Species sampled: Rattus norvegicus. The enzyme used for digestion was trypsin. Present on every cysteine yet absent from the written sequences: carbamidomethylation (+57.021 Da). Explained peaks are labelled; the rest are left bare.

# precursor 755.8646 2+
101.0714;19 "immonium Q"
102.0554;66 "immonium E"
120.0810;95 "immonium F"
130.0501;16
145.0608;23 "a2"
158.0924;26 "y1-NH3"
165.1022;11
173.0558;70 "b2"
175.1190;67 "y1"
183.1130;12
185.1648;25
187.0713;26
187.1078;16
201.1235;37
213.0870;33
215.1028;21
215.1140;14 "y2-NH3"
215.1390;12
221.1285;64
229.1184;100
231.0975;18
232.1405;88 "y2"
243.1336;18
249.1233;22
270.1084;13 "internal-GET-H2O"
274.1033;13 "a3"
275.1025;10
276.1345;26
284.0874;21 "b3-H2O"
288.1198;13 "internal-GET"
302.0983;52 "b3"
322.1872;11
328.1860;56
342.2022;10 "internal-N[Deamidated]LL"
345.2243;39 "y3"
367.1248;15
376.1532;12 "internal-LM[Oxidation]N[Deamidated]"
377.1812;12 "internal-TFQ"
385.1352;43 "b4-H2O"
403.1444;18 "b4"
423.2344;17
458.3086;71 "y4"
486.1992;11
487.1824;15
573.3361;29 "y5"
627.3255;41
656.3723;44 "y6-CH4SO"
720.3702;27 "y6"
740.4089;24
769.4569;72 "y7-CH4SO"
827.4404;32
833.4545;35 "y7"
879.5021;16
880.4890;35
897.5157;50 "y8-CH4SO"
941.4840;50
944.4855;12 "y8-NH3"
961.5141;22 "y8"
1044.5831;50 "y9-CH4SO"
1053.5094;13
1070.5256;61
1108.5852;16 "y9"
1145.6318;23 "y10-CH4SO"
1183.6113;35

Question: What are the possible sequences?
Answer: DGETFQLM[Oxidation]N[Deamidated]LLGR (prob. 99%)

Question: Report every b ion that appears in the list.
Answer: b2, b3 and b4.

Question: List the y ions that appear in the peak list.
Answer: y1, y2, y3, y4, y5, y6, y7, y8 and y9.